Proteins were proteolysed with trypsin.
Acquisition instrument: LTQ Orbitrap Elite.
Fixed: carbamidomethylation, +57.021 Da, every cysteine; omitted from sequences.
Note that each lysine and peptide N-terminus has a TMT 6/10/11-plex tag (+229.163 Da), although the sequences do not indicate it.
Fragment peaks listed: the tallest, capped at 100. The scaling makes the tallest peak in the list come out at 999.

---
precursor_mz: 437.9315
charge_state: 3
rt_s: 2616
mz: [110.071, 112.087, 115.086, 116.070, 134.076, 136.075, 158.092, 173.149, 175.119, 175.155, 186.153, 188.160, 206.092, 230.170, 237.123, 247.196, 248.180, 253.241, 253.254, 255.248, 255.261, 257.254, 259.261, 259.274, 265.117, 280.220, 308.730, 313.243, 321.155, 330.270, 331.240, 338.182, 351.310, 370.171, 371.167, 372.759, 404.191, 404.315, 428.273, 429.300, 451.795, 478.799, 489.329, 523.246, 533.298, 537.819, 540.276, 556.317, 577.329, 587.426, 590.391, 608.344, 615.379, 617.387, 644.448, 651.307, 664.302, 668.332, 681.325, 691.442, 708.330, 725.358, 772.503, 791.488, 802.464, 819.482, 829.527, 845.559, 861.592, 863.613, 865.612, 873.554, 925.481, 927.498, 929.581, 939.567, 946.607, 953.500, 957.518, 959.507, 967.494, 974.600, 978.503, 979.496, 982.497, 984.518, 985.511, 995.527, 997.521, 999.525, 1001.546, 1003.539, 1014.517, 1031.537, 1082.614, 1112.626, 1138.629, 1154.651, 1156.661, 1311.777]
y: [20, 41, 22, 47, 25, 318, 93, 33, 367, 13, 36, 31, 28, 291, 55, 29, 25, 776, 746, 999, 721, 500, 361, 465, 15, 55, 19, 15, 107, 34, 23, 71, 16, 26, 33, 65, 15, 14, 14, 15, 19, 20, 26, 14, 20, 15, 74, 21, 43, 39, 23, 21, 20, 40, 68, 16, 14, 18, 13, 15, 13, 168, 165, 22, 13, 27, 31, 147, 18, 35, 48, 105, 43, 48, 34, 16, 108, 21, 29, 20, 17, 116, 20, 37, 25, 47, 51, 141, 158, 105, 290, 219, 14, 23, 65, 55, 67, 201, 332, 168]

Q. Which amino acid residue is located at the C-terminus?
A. Arginine, symbol R.

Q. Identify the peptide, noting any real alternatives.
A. KGQTTYR [almost certain]

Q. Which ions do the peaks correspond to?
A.
- y1, 175.119
- Imm-Y, 136.075
- cleaved tag, 230.170
- precursor, 1311.777
- y6, 725.358
- b3, 772.503
- a4, 845.559
- b5, 974.600
- a5, 946.607
- y2-NH3, 321.155
- b4, 873.554
- y1-NH3, 158.092
- y4, 540.276
- y2, 338.182
- b2, 644.448
- Imm-R-NH3, 112.087
- b1, 587.426
- b5-H2O^2+, 478.799
- y5, 668.332
- y5-NH3, 651.307
- y4-NH3, 523.246
- b4-H2O^2+, 428.273
- y6-NH3, 708.330

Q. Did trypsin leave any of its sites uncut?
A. Yes: after K1 (1 in all).

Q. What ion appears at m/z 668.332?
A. For m/z 668.332, the assignment is y5: the last 5 residues (QTTYR), charge 1+.

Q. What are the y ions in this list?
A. y1, y2, y4, y5 and y6.

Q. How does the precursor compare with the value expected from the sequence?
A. A theoretical m/z of 437.9310 puts the error at +1.1 ppm.